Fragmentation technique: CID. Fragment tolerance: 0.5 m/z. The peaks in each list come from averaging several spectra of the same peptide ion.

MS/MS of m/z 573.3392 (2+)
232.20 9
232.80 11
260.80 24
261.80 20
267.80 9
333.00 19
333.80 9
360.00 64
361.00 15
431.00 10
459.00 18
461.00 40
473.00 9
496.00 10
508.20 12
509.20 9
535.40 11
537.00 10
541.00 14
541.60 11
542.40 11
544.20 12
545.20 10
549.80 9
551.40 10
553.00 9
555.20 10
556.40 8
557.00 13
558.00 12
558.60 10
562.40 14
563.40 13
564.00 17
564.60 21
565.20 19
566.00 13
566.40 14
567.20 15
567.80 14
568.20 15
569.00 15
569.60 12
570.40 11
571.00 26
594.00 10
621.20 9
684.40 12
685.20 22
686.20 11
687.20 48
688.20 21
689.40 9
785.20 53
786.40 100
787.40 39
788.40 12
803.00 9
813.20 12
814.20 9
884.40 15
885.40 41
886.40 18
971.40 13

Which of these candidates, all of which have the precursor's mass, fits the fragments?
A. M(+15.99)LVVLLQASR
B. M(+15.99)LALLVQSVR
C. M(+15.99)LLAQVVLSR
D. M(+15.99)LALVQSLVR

Answer: A, M(+15.99)LVVLLQASR. Totals of matched b and y ions: 13 for A, 7 for B, 5 for C and 5 for D.

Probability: 0.99
Peaks accounted for:
* 260.80 = b2
* 333.00 = y3
* 360.00 = b3
* 361.00 = b3 M+1
* 459.00 = b4
* 461.00 = y4
* 685.20 = b6
* 686.20 = b6 M+1
* 687.20 = y6
* 688.20 = y6 M+1
* 786.40 = y7
* 787.40 = y7 M+1
* 813.20 = b7
* 884.40 = b8
* 885.40 = y8
* 886.40 = y8 M+1
* 971.40 = b9